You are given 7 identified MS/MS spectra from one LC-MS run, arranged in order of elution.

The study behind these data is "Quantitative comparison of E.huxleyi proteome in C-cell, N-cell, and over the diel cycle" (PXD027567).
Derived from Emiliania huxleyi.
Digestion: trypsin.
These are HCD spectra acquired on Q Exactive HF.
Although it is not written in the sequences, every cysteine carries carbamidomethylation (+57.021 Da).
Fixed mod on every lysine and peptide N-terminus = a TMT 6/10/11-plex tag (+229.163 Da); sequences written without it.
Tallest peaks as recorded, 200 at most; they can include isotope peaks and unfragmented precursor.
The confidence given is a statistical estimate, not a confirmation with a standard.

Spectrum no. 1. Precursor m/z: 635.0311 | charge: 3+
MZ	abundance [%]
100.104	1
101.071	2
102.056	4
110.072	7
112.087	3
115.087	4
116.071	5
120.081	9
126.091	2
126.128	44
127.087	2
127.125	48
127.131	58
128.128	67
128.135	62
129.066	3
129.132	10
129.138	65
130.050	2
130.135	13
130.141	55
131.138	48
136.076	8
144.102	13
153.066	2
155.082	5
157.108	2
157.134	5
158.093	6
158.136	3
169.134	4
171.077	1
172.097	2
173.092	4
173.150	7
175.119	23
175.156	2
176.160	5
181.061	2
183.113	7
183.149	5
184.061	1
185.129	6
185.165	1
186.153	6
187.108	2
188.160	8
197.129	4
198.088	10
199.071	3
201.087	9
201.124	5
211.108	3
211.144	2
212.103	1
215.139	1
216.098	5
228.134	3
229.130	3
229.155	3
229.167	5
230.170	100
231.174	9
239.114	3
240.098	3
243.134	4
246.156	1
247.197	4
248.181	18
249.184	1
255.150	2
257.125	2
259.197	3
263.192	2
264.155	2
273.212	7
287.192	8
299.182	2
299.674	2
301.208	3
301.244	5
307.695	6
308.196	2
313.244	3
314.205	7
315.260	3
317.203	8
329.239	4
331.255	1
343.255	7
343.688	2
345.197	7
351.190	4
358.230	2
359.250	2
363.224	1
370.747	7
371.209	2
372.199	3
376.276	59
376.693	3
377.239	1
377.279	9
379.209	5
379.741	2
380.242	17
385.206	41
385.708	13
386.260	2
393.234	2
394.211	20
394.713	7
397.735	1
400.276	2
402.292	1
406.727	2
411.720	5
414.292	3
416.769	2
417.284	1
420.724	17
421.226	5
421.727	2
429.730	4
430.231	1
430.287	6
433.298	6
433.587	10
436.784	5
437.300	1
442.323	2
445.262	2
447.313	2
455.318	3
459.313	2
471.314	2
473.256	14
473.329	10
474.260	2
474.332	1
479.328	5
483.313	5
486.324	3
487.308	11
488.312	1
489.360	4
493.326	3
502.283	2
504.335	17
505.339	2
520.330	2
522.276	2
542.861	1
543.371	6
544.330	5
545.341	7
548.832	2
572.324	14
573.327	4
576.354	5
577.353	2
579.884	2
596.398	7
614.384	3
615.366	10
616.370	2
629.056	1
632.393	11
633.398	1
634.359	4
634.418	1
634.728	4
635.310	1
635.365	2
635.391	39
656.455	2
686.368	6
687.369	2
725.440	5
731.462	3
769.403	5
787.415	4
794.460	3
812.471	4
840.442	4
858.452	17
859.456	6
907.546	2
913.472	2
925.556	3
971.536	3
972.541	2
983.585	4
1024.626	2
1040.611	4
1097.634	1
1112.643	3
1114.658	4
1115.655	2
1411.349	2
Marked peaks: 376.276 y1; 504.335 y2; 632.393 y3; 731.462 y4; 345.197 b1; 473.256 b2; 572.324 b3; 686.368 b4; 787.415 b5; 858.452 b6; 971.536 b7; 359.250 y1-NH3; 486.324 y2-H2O; 487.308 y2-NH3; 614.384 y3-H2O; 615.366 y3-NH3; 769.403 b5-H2O; 840.442 b6-H2O; 317.203 a1; 445.262 a2; 544.330 a3; 385.206 internal ALAE; 101.071 immonium Q; 102.056 immonium E; 230.170 whole tag; 126.128 tag reporter; 127.125 tag reporter; 127.131 tag reporter; 128.128 tag reporter; 128.135 tag reporter; 129.132 tag reporter; 129.138 tag reporter; 130.135 tag reporter; 130.141 tag reporter; 131.138 tag reporter; 231.174 whole tag isotope; 377.279 y1 isotope; 474.260 b2 isotope; 488.312 y2-NH3 isotope; 505.339 y2 isotope; 573.327 b3 isotope; 616.370 y3-NH3 isotope; 633.398 y3 isotope; 687.369 b4 isotope; 859.456 b6 isotope; 972.541 b7 isotope
Best hit: DQVNTALAEVQQK as its M+1 isotope, almost certain
Protein match: Uncharacterized protein (EMIHUDRAFT_109642, R1FPQ0)
Species: Emiliania huxleyi
Measured neutral mass: 1902.071 Da (M+1 peak)

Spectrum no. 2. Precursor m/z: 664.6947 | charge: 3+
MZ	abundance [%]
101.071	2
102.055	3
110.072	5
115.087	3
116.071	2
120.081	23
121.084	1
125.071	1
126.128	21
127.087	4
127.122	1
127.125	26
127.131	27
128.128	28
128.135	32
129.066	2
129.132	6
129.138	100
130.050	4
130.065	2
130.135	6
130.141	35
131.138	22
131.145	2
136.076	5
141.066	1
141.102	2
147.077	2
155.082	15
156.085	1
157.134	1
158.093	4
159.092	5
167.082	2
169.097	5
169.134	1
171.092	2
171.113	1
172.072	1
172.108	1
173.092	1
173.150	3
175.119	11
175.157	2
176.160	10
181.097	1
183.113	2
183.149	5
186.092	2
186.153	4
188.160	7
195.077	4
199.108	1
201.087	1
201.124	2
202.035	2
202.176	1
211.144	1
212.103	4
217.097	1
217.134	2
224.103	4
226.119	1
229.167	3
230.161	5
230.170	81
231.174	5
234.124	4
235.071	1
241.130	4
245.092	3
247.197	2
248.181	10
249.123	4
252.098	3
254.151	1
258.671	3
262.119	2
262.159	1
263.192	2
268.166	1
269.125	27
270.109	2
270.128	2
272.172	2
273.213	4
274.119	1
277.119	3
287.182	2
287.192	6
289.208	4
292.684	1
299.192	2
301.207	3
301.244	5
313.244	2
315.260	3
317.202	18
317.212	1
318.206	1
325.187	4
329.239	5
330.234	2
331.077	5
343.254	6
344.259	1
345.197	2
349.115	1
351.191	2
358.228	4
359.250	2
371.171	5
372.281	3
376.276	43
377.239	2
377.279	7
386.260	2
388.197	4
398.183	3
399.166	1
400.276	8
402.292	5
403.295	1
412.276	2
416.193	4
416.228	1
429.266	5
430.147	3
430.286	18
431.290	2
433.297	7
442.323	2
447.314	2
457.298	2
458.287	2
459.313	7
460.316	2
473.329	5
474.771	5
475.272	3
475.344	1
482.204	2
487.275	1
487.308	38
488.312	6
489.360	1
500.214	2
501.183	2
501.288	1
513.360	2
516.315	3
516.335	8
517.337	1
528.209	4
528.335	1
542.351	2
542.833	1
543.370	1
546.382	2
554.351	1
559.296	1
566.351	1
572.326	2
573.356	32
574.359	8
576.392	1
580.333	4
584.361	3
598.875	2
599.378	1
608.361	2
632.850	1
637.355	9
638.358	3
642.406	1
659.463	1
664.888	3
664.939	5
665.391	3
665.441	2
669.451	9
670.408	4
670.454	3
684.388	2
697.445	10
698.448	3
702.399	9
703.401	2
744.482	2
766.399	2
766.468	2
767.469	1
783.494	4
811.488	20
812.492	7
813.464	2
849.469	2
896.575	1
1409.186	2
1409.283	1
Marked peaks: 376.276 y1; 262.159 y2++; 580.333 y3; 637.355 y4; 766.399 y5; 559.296 y14+++; 317.202 b1; 430.286 b2; 487.308 b3; 584.361 b4; 697.445 b5; 811.488 b6; 359.250 y1-NH3; 230.161 y2-CH4SO++; 516.335 y3-CH4SO; 573.356 y4-CH4SO; 702.399 y5-CH4SO; 849.469 y6-CH4SO; 412.276 b2-H2O; 566.351 b4-H2O; 289.208 a1; 402.292 a2; 459.313 a3; 669.451 a5; 783.494 a6; 268.166 internal LGP; 269.125 internal NPG; 325.187 internal PLN; 416.193 internal PGNF; 102.055 immonium E; 120.081 immonium F; 230.170 whole tag; 126.128 tag reporter; 127.122 tag reporter; 127.125 tag reporter; 127.131 tag reporter; 128.128 tag reporter; 128.135 tag reporter; 129.132 tag reporter; 129.138 tag reporter; 130.135 tag reporter; 130.141 tag reporter; 131.138 tag reporter; 131.145 tag reporter; 121.084 immonium F isotope; 231.174 whole tag isotope; 270.128 internal NPG isotope; 318.206 b1 isotope; 377.279 y1 isotope; 403.295 a2 isotope; 431.290 b2 isotope; 460.316 a3 isotope; 488.312 b3 isotope; 517.337 y3-CH4SO isotope; 574.359 y4-CH4SO isotope; 638.358 y4 isotope; 670.454 a5 isotope; 698.448 b5 isotope; 703.401 y5-CH4SO isotope; 812.492 b6 isotope
Best hit: SLGPLNPGNFEGGM(ox)K, almost certain
Measured neutral mass: 1991.062 Da
Specificity: one end was not made by the enzyme

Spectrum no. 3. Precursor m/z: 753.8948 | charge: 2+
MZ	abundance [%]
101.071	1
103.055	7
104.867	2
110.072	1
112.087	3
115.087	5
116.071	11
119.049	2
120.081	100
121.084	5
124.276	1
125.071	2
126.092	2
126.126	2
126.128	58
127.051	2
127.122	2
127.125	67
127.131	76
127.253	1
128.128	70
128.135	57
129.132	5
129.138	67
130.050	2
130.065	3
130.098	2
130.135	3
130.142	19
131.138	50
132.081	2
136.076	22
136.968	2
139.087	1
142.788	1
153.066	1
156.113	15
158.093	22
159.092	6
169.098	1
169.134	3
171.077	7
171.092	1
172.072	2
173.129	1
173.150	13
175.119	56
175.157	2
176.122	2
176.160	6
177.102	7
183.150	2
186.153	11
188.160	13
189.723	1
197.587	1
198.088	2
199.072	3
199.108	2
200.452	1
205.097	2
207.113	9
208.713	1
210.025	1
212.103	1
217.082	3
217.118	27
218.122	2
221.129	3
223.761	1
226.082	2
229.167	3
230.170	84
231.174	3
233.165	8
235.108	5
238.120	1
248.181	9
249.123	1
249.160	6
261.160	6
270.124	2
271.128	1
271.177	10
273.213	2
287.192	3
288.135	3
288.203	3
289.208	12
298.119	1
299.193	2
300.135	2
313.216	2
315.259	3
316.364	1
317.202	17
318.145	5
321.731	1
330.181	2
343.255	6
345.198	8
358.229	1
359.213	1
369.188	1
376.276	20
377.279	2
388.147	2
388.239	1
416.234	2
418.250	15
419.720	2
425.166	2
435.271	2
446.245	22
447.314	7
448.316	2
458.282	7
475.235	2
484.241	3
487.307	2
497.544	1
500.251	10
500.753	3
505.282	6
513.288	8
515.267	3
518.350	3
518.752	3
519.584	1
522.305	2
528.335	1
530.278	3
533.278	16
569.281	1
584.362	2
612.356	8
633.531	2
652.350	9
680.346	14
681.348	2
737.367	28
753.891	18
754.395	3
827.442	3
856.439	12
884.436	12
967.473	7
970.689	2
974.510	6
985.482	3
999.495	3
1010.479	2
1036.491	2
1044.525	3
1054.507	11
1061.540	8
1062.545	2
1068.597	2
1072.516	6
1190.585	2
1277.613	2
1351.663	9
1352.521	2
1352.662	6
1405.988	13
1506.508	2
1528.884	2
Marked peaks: 175.119 y1; 288.203 y2; 435.271 y3; 522.305 y4; 827.442 y7; 974.510 y8; 1061.540 y9; 1190.585 y10; 317.202 b1; 446.245 b2; 533.278 b3; 680.346 b4; 737.367 b5; 884.436 b6; 985.482 b7; 1072.516 b8; 158.093 y1-NH3; 271.177 y2-NH3; 1044.525 y9-NH3; 515.267 b3-H2O; 967.473 b7-H2O; 1054.507 b8-H2O; 289.208 a1; 418.250 a2; 505.282 a3; 652.350 a4; 856.439 a6; 753.891 p++; 177.102 internal FG-CO; 199.072 internal ES-H2O; 205.097 internal FG; 207.113 internal SF-CO; 217.082 internal ES; 221.129 internal FT-CO; 233.165 internal FL-CO; 235.108 internal SF; 249.123 internal FT; 261.160 internal FL; 112.087 immonium R-NH3; 120.081 immonium F; 230.170 whole tag; 126.126 tag reporter; 126.128 tag reporter; 127.122 tag reporter; 127.125 tag reporter; 127.131 tag reporter; 128.128 tag reporter; 128.135 tag reporter; 129.132 tag reporter; 129.138 tag reporter; 130.135 tag reporter; 130.142 tag reporter; 131.138 tag reporter; 121.084 immonium F isotope; 176.122 y1 isotope; 231.174 whole tag isotope; 681.348 b4 isotope; 754.395 p++ isotope; 1062.545 y9 isotope
Best hit: SESFGFTSFLR, almost certain
Measured neutral mass: 1505.775 Da
Specificity: one end was not made by the enzyme

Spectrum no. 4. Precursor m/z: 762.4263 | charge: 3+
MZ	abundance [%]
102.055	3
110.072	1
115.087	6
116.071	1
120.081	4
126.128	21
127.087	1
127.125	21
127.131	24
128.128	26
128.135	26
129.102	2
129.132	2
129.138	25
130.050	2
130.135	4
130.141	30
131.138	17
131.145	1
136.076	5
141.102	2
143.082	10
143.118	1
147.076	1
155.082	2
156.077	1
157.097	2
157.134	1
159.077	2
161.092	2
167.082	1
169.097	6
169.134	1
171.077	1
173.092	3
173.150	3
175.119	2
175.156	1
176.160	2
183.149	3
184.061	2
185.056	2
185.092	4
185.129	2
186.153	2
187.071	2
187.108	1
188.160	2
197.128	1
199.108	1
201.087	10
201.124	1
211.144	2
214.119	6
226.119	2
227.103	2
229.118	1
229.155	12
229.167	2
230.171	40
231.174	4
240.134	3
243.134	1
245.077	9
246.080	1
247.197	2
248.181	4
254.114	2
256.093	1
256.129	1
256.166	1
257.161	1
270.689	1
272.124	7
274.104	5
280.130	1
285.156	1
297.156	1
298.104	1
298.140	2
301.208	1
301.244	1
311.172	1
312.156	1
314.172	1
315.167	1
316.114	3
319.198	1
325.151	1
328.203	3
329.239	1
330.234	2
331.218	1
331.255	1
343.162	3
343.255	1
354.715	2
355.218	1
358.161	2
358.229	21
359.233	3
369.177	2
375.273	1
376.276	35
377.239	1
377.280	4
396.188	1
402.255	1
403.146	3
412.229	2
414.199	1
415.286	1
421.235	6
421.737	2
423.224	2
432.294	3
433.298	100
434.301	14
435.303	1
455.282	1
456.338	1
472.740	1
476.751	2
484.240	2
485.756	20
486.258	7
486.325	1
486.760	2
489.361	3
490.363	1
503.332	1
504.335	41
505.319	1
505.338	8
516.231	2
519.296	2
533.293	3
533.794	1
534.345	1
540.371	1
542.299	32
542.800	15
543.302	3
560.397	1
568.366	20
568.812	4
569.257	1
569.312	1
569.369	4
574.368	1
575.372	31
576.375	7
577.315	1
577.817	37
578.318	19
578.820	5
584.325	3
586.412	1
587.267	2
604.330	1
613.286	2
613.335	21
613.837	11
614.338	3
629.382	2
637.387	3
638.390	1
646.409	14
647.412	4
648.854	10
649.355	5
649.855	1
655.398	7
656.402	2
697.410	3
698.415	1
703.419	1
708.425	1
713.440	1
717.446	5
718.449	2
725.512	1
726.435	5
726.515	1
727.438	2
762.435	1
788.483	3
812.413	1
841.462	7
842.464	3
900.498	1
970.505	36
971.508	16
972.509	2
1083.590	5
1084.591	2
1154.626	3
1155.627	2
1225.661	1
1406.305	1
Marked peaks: 376.276 y1; 433.298 y2; 504.335 y3; 575.372 y4; 646.409 y5; 717.446 y6; 788.483 y7; 358.229 b1; 455.282 b2; 568.366 b3; 655.398 b4; 726.435 b5; 841.462 b6; 970.505 b7; 1083.590 b8; 1154.626 b9; 1225.661 b10; 415.286 y2-H2O; 486.325 y3-H2O; 629.382 y5-NH3; 637.387 b4-H2O; 708.425 b5-H2O; 330.234 a1; 540.371 a3; 115.087 internal AA-CO; 143.082 internal AA; 157.134 internal LA-CO; 159.077 internal SA; 173.092 internal AE-CO; 183.149 internal PL-CO; 185.129 internal LA; 187.071 internal AD; 201.087 internal AE; 201.124 internal LS; 211.144 internal PL; 214.119 internal AAA; 243.134 internal EL; 245.077 internal DE; 254.114 internal AAE-H2O; 256.093 internal SAD-H2O; 256.166 internal LAA; 272.124 internal AAE; 274.104 internal SAD; 285.156 internal AAAA; 298.104 internal ADE-H2O; 314.172 internal ELA; 316.114 internal ADE; 343.162 internal AAAE; 358.161 internal DEL; 403.146 internal SADE; 484.240 internal PLSAD; 613.286 internal PLSADE; 102.055 immonium E; 230.171 whole tag; 126.128 tag reporter; 127.125 tag reporter; 127.131 tag reporter; 128.128 tag reporter; 128.135 tag reporter; 129.132 tag reporter; 129.138 tag reporter; 130.135 tag reporter; 130.141 tag reporter; 131.138 tag reporter; 131.145 tag reporter; 231.174 whole tag isotope; 246.080 internal DE isotope; 359.233 b1 isotope; 377.280 y1 isotope; 434.301 y2 isotope; 435.303 y2 2nd isotope; 505.338 y3 isotope; 576.375 y4 isotope; 638.390 b4-H2O isotope; 647.412 y5 isotope; 656.402 b4 isotope; 718.449 y6 isotope; 727.438 b5 isotope; 842.464 b6 isotope; 971.508 b7 isotope; 972.509 b7 2nd isotope; 1084.591 b8 isotope; 1155.627 b9 isotope
Best hit: QPLSADELAAAEAAAAAAGK as its M+1 isotope, almost certain
Protein match: phenylalanine--tRNA ligase (EMIHUDRAFT_432334, R1C468)
Species: Emiliania huxleyi
Measured neutral mass: 2284.257 Da (M+1 peak)

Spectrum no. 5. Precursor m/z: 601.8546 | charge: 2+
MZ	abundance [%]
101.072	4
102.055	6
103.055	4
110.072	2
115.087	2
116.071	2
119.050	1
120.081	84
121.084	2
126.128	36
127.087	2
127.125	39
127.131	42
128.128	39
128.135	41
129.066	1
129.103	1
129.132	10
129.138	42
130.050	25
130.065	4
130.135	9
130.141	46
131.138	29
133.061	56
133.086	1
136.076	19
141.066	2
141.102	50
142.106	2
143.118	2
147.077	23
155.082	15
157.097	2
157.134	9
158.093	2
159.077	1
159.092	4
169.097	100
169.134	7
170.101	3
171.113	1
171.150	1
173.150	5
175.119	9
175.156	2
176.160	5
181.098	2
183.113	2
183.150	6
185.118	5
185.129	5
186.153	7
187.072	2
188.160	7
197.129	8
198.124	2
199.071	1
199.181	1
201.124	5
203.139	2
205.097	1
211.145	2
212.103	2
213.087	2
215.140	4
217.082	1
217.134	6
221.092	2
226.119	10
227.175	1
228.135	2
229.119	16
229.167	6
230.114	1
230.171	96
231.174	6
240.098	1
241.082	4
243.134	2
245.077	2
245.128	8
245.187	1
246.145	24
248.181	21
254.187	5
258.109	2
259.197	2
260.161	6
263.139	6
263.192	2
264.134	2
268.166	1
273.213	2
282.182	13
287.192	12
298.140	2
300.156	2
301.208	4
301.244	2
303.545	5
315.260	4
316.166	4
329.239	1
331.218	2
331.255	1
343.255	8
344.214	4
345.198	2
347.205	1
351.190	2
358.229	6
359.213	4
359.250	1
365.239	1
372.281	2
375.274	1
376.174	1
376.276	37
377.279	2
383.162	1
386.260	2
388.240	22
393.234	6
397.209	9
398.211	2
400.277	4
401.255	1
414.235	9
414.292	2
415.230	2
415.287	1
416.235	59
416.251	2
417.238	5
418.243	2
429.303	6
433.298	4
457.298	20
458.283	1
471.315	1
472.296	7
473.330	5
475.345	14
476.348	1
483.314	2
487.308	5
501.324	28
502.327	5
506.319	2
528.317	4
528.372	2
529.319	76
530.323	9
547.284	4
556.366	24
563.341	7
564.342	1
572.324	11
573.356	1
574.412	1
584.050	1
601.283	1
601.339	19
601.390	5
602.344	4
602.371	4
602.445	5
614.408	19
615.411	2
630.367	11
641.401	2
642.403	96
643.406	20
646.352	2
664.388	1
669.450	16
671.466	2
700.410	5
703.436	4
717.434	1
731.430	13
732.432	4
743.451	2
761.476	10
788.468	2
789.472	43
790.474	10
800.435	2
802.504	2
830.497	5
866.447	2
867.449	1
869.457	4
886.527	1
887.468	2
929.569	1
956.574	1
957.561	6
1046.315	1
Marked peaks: 133.061 y1; 246.145 y2; 414.235 y4; 287.192 b1; 416.235 b2; 529.319 b3; 642.403 b4; 789.472 b5; 886.527 b6; 957.561 b7; 228.135 y2-H2O; 229.119 y2-NH3; 300.156 y3-NH3; 397.209 y4-NH3; 259.197 a1; 388.240 a2; 501.324 a3; 614.408 a4; 761.476 a5; 929.569 a7; 282.182 internal PAI; 316.166 internal FPA; 102.055 immonium E; 120.081 immonium F; 230.171 whole tag; 126.128 tag reporter; 127.125 tag reporter; 127.131 tag reporter; 128.128 tag reporter; 128.135 tag reporter; 129.132 tag reporter; 129.138 tag reporter; 130.135 tag reporter; 130.141 tag reporter; 131.138 tag reporter; 121.084 immonium F isotope; 231.174 whole tag isotope; 398.211 y4-NH3 isotope; 417.238 b2 isotope; 418.243 b2 2nd isotope; 502.327 a3 isotope; 530.323 b3 isotope; 615.411 a4 isotope; 643.406 b4 isotope; 790.474 b5 isotope
Best hit: GELLFPAIN, almost certain
Measured neutral mass: 1201.695 Da
Specificity: one end was not made by the enzyme

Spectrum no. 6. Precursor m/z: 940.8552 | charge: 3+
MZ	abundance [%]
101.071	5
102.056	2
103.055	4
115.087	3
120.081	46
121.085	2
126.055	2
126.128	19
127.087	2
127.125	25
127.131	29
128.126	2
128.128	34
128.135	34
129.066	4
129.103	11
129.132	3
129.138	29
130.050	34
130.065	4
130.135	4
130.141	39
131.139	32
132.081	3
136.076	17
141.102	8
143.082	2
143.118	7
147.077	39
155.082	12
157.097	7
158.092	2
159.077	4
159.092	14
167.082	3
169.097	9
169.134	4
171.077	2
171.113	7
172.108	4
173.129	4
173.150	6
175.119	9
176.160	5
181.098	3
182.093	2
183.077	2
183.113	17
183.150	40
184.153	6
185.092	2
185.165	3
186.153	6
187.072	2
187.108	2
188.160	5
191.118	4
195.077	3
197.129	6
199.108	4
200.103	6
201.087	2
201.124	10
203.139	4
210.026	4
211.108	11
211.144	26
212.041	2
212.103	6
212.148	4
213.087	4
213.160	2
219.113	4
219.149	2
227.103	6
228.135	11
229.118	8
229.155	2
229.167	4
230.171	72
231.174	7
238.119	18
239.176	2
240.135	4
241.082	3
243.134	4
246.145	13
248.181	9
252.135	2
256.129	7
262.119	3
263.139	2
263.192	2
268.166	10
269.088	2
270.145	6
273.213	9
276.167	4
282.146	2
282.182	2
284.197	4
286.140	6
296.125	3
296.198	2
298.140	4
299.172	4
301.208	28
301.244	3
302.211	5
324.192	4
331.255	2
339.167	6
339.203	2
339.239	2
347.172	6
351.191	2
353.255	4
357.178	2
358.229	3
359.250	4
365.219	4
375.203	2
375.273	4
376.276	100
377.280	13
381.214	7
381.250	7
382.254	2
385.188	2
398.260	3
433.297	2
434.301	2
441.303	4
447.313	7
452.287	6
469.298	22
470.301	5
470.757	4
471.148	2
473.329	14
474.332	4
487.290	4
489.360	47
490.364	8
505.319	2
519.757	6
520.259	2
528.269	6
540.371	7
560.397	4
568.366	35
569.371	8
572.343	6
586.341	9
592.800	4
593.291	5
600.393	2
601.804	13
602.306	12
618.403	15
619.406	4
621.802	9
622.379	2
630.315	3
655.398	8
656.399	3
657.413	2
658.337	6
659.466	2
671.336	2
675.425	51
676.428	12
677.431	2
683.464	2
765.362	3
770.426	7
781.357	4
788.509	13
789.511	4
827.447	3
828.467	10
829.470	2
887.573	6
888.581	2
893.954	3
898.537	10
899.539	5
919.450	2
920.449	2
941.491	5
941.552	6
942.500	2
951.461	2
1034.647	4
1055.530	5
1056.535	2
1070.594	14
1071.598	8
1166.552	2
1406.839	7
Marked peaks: 376.276 y1; 489.360 y2; 618.403 y3; 675.425 y4; 788.509 y5; 887.573 y6; 1034.647 y7; 301.208 b1; 398.260 b2; 469.298 b3; 568.366 b4; 655.398 b5; 770.426 b6; 827.447 b7; 1055.530 b9; 359.250 y1-NH3; 600.393 y3-H2O; 657.413 y4-H2O; 273.213 a1; 441.303 a3; 540.371 a4; 268.166 internal PAV; 286.140 internal GVE; 299.172 internal VQA; 339.167 internal EVQ-H2O; 347.172 internal QAF; 357.178 internal EVQ; 101.071 immonium Q; 102.056 immonium E; 120.081 immonium F; 230.171 whole tag; 126.128 tag reporter; 127.125 tag reporter; 127.131 tag reporter; 128.126 tag reporter; 128.128 tag reporter; 128.135 tag reporter; 129.132 tag reporter; 129.138 tag reporter; 130.135 tag reporter; 130.141 tag reporter; 131.139 tag reporter; 121.085 immonium F isotope; 231.174 whole tag isotope; 302.211 b1 isotope; 377.280 y1 isotope; 470.301 b3 isotope; 490.364 y2 isotope; 569.371 b4 isotope; 619.406 y3 isotope; 656.399 b5 isotope; 676.428 y4 isotope; 677.431 y4 2nd isotope; 789.511 y5 isotope; 888.581 y6 isotope; 1056.535 b9 isotope
Best hit: APAVSDGNNFGVEVQAFVLGELK as its M+1 isotope, almost certain
Measured neutral mass: 2819.544 Da (M+1 peak)

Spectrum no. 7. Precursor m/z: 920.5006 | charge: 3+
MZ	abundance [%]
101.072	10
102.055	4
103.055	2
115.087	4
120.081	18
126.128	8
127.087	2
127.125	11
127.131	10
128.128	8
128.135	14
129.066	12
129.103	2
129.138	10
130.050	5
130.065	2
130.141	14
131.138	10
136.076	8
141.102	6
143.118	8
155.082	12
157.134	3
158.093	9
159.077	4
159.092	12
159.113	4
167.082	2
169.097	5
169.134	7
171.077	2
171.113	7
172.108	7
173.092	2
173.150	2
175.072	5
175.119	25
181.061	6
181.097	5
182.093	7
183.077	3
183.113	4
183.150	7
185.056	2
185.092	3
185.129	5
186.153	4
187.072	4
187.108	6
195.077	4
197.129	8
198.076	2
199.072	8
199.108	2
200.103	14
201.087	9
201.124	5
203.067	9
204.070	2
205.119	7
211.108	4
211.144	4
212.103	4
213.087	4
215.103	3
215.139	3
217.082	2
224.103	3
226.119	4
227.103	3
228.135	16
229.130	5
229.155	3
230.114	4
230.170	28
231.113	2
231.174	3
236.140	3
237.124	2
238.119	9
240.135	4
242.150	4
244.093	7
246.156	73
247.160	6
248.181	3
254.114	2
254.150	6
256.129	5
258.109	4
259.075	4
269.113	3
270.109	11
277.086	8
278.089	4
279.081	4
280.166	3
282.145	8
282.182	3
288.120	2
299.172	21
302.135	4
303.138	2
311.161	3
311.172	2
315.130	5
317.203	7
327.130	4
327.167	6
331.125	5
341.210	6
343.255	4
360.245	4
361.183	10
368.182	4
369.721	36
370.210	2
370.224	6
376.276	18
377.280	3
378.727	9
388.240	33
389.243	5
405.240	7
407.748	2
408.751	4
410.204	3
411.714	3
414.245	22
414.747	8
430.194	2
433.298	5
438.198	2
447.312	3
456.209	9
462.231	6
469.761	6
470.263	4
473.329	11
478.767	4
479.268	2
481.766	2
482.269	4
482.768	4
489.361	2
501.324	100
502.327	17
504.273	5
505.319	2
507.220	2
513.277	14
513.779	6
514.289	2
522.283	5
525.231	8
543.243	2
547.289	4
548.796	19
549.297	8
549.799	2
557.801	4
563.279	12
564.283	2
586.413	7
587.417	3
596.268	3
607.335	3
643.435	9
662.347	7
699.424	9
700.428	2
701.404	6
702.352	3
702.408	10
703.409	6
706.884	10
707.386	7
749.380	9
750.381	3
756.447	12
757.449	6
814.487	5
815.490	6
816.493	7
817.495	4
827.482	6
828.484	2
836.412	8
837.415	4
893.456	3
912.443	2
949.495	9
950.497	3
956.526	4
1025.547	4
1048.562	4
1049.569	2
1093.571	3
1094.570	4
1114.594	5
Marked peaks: 175.119 y1; 246.156 y2; 361.183 y3; 181.097 y3++; 462.231 y4; 563.279 y5; 282.145 y5++; 662.347 y6; 749.380 y7; 836.412 y8; 949.495 y9; 1048.562 y10; 317.203 b1; 388.240 b2; 501.324 b3; 699.424 b5; 756.447 b6; 827.482 b7; 956.526 b8; 1114.594 b10; 158.093 y1-NH3; 229.130 y2-NH3; 1025.547 b9-H2O; 360.245 a2; 473.329 a3; 212.103 internal TGA-H2O; 230.114 internal TGA; 238.119 internal PTG-H2O; 256.129 internal PTG; 258.109 internal GAE; 270.109 internal AES-H2O; 282.182 internal AIP; 288.120 internal AES; 299.172 internal AVQ; 327.167 internal PTGA; 370.210 internal AVQA; 456.209 internal PTGAE; 543.243 internal PTGAES; 101.072 immonium Q; 102.055 immonium E; 230.170 whole tag; 126.128 tag reporter; 127.125 tag reporter; 127.131 tag reporter; 128.128 tag reporter; 128.135 tag reporter; 129.138 tag reporter; 130.141 tag reporter; 131.138 tag reporter; 231.174 whole tag isotope; 247.160 y2 isotope; 389.243 b2 isotope; 502.327 b3 isotope; 564.283 y5 isotope; 700.428 b5 isotope; 750.381 y7 isotope; 757.449 b6 isotope; 828.484 b7 isotope; 837.415 y8 isotope; 950.497 y9 isotope; 1049.569 y10 isotope
Best hit: SAIPTGAESAVQAVQAVLSSVTTDAR as its M+1 isotope, almost certain
Protein match: Uncharacterized protein (EMIHUDRAFT_349998, R1E5J7)
Species: Emiliania huxleyi
Measured neutral mass: 2758.480 Da (M+1 peak)